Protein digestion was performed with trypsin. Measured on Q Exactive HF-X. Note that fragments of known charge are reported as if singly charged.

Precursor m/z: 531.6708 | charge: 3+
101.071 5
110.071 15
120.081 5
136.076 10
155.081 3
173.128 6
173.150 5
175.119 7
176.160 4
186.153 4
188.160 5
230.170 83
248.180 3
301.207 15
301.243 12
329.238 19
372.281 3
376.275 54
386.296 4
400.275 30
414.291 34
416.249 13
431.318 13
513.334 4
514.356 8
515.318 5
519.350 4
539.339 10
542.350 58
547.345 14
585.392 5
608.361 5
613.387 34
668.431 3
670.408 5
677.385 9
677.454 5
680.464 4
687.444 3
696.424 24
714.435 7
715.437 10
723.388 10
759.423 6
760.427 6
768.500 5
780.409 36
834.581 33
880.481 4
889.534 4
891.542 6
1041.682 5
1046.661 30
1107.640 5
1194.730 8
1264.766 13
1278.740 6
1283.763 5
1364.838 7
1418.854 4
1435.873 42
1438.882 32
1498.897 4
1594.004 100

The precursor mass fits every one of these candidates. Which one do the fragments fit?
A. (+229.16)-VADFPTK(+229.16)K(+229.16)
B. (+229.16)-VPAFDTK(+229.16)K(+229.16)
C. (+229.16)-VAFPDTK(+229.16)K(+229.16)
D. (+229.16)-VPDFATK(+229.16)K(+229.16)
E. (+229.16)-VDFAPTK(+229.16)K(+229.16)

C, which is (+229.16)-VAFPDTK(+229.16)K(+229.16). Matched b and y ions by option: 6 for A, 5 for B, 8 for C, 5 for D and 5 for E.

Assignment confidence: highly likely
Matched peaks: 376.28 (y1); 834.58 (y3); 1046.66 (y5); 1264.77 (y7); 329.24 (b1); 400.28 (b2); 547.35 (b3); 759.42 (b5); 515.32 (y5-NH3 2+); 301.24 (a1); 372.28 (a2); 519.35 (a3); 120.08 (imm(F)); 230.17 (whole tag)